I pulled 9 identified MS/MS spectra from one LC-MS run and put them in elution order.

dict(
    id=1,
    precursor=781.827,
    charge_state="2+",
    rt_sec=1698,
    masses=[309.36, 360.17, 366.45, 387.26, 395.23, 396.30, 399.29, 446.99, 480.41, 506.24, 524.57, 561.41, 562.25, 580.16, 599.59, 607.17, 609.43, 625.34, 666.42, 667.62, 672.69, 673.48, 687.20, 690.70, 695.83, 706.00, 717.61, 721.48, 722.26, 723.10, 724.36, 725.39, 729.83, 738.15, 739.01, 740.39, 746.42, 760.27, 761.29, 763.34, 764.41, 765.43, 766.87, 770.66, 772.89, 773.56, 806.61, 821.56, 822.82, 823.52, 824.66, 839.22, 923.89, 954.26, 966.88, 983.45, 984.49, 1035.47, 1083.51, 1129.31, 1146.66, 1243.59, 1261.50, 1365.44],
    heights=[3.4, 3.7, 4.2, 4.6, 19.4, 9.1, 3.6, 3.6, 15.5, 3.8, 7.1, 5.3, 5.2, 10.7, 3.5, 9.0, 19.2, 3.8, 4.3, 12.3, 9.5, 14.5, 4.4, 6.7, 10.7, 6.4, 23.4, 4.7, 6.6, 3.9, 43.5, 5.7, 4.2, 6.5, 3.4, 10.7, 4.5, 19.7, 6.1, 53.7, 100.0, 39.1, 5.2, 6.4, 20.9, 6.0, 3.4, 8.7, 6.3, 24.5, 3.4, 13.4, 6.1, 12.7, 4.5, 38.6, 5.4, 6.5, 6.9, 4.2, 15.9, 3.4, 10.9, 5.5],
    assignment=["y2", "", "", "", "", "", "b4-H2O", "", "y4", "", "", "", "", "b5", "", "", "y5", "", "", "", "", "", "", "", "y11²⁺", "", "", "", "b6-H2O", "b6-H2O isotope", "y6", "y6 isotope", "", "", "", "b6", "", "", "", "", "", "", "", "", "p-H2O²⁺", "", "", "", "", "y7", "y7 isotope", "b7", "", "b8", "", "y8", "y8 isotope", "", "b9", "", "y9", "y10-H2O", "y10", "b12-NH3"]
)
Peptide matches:
* TAEDYC[Carbamidomethyl]VDENGQR[Label:13C(6)], secure
Share of listed intensity explained: 39%

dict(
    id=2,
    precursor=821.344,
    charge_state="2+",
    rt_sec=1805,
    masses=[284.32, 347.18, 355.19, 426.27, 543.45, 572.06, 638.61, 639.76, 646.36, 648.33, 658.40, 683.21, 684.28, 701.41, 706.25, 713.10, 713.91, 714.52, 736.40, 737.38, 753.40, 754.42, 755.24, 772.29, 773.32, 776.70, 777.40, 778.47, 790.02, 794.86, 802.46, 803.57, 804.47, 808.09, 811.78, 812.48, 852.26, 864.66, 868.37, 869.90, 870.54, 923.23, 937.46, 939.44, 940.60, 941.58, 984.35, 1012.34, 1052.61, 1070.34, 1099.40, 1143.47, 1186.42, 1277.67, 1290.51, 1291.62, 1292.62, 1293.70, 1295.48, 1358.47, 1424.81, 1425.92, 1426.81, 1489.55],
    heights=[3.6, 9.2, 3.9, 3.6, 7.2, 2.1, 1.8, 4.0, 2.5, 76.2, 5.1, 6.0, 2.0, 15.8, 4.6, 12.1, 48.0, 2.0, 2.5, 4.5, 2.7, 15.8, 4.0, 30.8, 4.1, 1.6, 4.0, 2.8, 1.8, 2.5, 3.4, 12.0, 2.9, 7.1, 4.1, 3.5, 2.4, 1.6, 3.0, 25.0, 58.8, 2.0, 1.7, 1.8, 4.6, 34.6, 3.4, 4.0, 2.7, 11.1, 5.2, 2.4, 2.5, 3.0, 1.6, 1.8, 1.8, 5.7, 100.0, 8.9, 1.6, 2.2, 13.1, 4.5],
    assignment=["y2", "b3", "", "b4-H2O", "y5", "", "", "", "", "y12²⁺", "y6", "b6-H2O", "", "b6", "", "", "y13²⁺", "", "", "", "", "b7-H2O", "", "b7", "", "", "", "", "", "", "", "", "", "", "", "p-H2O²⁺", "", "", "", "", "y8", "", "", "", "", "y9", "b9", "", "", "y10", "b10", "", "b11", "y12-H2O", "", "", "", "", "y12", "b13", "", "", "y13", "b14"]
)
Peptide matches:
* SQMPQEAPDDSGDMK[Label:13C(6)], secure
Share of listed intensity explained: 74%

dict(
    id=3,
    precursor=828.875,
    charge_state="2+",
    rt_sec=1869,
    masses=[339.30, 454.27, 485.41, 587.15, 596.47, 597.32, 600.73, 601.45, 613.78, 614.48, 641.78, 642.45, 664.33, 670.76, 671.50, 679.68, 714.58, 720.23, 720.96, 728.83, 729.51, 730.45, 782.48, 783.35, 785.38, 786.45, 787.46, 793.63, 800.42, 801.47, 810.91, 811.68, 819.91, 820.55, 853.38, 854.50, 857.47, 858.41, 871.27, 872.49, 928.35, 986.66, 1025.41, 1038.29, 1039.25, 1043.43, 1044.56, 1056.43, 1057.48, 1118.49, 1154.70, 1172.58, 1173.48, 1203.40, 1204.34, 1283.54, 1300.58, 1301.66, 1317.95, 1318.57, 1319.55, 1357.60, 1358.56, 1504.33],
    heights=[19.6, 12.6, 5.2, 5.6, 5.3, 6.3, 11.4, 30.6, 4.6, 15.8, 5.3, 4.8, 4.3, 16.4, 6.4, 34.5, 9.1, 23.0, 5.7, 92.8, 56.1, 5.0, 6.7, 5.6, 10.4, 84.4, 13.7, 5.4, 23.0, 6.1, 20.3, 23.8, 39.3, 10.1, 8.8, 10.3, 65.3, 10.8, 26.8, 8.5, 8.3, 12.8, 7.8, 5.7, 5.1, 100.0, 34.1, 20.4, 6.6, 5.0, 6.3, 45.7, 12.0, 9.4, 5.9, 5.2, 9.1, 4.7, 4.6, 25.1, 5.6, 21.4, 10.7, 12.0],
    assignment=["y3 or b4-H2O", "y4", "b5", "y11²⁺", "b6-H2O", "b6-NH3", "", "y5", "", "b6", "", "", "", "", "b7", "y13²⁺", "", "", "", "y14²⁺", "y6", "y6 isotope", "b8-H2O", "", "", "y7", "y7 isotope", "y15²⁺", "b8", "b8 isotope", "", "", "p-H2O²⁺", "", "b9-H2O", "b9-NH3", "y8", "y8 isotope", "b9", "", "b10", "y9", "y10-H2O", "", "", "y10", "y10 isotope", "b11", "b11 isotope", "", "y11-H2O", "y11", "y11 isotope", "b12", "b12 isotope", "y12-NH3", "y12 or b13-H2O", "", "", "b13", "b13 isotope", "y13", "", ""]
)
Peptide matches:
* AEVGQEGEAGQFDGEK[Label:13C(6)], secure
Share of listed intensity explained: 82%

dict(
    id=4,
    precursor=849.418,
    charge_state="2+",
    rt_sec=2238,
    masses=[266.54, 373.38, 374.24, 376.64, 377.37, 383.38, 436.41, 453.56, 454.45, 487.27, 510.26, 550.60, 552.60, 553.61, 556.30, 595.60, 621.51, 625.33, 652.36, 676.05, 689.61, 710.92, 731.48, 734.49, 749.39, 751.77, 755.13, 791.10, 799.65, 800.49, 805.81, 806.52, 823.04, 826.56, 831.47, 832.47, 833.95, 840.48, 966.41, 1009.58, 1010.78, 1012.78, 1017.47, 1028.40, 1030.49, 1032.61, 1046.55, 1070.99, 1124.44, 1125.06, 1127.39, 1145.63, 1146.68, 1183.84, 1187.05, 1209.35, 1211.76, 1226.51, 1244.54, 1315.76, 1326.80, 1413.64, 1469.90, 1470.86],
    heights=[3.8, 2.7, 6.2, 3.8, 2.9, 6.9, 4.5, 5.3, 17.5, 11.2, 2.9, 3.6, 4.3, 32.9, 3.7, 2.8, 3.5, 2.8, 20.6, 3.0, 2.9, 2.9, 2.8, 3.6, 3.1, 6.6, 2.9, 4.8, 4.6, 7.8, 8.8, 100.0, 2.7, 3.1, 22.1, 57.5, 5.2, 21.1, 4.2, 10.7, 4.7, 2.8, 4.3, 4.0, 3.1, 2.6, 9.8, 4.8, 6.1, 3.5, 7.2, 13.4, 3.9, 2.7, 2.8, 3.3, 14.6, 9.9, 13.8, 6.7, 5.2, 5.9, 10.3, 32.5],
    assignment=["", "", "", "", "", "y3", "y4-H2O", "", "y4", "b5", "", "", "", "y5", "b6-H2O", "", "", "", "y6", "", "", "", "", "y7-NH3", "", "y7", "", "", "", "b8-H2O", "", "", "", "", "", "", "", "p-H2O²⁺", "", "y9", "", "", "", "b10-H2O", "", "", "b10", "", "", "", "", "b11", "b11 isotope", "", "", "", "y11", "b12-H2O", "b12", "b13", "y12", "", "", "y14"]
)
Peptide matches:
* VQGSDSDEEVVVATTR[Label:13C(6)], secure
Share of listed intensity explained: 43%

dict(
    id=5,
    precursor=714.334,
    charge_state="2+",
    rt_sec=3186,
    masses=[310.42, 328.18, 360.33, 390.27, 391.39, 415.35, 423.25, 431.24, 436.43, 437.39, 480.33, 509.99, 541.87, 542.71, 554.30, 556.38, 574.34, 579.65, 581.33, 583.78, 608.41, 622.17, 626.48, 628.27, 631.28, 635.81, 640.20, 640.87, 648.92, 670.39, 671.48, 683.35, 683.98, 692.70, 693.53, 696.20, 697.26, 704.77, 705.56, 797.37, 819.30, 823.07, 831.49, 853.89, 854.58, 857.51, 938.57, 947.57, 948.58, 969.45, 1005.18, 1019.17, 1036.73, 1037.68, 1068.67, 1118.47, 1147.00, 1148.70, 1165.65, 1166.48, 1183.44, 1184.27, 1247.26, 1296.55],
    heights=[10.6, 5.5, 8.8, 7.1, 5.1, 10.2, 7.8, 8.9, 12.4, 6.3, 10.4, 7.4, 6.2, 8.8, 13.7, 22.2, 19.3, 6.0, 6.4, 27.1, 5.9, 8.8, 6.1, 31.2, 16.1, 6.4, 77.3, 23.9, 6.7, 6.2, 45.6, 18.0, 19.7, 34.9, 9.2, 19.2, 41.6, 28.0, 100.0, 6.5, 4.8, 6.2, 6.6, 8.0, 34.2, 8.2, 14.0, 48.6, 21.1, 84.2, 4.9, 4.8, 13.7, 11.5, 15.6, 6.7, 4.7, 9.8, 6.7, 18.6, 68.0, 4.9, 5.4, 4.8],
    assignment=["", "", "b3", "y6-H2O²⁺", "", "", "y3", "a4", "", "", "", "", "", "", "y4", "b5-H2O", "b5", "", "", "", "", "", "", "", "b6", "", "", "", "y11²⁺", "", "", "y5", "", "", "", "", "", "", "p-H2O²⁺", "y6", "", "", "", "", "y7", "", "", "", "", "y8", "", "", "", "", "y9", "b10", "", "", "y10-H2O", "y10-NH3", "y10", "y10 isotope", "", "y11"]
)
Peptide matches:
* MLDVDGNEMIER[Label:13C(6)], secure
Share of listed intensity explained: 42%

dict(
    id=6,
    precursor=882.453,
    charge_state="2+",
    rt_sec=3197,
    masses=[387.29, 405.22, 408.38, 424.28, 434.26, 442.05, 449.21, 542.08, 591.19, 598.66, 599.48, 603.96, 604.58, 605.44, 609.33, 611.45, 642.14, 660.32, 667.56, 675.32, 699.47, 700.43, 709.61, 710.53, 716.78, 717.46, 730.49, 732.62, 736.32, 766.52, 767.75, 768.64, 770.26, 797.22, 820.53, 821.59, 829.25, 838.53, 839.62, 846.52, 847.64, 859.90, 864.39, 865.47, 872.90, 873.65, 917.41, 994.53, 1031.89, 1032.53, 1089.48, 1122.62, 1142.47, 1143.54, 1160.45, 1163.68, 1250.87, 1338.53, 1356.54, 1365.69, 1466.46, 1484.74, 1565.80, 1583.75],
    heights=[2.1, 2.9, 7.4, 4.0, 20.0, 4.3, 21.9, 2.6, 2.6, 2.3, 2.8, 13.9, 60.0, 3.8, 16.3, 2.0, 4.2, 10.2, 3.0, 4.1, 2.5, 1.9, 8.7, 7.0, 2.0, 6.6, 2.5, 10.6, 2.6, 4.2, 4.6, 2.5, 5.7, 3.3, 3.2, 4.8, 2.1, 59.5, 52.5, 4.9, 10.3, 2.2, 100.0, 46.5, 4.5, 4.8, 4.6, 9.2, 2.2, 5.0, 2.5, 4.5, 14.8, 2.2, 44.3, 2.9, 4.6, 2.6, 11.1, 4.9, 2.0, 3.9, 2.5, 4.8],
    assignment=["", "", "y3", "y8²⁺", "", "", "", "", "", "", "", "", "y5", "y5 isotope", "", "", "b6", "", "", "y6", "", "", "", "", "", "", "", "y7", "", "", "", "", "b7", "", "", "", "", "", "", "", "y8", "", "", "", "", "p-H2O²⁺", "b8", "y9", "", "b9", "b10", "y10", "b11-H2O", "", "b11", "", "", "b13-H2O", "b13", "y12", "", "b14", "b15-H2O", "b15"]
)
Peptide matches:
* AVEVDQQFDGAPVQVR[Label:13C(6)], secure
Share of listed intensity explained: 34%

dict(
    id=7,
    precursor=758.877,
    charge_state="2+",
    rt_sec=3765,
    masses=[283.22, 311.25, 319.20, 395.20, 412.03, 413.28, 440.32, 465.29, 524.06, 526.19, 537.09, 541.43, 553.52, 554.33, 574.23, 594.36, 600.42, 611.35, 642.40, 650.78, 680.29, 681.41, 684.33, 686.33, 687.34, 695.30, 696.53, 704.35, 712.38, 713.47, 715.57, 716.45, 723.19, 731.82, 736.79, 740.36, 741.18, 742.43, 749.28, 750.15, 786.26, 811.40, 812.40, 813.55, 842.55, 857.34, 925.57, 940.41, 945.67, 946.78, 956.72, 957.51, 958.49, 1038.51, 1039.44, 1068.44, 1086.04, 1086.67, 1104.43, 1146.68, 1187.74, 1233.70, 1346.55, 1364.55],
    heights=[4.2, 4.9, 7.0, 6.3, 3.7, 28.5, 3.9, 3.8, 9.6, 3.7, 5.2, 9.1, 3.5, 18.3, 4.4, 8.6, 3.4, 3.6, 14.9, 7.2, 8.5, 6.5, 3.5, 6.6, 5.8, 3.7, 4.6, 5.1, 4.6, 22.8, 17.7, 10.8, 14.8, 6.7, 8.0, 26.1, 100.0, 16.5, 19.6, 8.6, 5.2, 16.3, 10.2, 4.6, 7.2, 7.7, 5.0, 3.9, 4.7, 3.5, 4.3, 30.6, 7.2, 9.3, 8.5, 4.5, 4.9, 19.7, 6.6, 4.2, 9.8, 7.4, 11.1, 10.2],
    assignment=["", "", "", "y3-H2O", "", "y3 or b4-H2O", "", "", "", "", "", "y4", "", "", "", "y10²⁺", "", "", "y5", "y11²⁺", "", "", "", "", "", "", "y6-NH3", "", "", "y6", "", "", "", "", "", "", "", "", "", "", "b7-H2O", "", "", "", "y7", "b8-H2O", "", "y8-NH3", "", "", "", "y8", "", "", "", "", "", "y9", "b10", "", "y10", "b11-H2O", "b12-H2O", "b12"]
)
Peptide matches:
* ESLTEDEATQFLK[Label:13C(6)], secure
Share of listed intensity explained: 34%

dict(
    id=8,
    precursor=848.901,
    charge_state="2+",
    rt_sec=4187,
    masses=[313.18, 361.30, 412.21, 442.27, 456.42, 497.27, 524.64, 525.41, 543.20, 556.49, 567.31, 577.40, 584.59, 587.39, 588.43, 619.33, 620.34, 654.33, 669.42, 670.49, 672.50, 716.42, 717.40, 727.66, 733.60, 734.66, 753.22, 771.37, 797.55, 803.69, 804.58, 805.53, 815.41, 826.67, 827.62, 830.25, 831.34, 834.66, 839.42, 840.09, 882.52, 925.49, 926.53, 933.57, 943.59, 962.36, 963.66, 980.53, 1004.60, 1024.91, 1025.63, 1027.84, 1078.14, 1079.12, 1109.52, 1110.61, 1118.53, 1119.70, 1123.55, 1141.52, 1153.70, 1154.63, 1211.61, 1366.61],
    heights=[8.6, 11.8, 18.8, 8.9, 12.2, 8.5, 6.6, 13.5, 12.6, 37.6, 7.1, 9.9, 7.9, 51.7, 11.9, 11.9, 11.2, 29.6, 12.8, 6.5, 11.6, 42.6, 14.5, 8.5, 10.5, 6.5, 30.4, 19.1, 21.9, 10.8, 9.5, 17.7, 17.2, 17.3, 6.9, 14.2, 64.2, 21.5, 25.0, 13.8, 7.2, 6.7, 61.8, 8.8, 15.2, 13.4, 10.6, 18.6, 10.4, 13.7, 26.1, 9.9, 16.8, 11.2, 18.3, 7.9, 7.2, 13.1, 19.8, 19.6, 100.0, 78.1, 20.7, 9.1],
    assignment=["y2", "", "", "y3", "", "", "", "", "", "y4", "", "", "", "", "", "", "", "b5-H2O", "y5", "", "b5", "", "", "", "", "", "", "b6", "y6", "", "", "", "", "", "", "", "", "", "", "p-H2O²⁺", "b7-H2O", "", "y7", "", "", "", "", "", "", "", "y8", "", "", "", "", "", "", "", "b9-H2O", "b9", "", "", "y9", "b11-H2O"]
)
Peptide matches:
* ELDQWVEQLNEC[Carbamidomethyl]K[Label:13C(6)], secure
Share of listed intensity explained: 27%

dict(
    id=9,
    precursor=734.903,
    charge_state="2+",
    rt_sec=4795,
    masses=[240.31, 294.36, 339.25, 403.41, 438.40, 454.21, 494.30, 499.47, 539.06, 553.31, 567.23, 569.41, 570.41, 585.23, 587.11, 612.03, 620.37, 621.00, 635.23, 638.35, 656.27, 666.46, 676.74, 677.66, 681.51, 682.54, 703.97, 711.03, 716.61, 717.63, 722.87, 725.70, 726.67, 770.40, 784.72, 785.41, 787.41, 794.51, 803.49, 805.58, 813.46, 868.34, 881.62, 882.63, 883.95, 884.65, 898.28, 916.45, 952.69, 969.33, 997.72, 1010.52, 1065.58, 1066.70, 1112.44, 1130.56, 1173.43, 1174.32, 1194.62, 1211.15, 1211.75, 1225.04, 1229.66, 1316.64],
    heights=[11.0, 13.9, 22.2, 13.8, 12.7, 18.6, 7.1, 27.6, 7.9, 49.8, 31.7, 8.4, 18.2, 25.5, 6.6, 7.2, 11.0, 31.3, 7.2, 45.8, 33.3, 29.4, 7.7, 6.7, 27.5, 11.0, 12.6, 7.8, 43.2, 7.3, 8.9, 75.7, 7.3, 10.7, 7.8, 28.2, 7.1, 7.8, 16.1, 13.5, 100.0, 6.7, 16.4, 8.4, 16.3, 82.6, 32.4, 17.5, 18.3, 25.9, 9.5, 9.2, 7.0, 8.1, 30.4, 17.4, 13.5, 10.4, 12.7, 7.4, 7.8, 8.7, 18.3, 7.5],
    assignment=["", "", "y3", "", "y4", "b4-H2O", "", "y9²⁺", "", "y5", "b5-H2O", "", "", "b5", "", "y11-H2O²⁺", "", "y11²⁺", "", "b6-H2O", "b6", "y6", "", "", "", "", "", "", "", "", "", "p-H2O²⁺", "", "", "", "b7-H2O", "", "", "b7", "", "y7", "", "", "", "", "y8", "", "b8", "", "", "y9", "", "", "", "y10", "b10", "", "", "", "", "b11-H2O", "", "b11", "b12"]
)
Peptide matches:
* EVQDLAFLDVVSK[Label:13C(6)], secure
Share of listed intensity explained: 60%

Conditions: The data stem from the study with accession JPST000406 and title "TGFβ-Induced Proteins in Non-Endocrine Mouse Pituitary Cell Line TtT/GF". The biological source of the sample is Mus musculus. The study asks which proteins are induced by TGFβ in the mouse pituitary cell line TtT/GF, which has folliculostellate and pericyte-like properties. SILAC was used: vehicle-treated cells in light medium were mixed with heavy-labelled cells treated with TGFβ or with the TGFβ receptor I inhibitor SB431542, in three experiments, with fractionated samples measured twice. Recorded for this sample: strain: TtT/GF; material: cultured cells; silac mix: vehicle (light) and SB431542 TGFβ receptor I inhibitor (heavy); fraction: fraction 2. Peptides were produced with trypsin as the protease. The measurements were made on LTQ Orbitrap. Fragment tolerance: 0.5 m/z.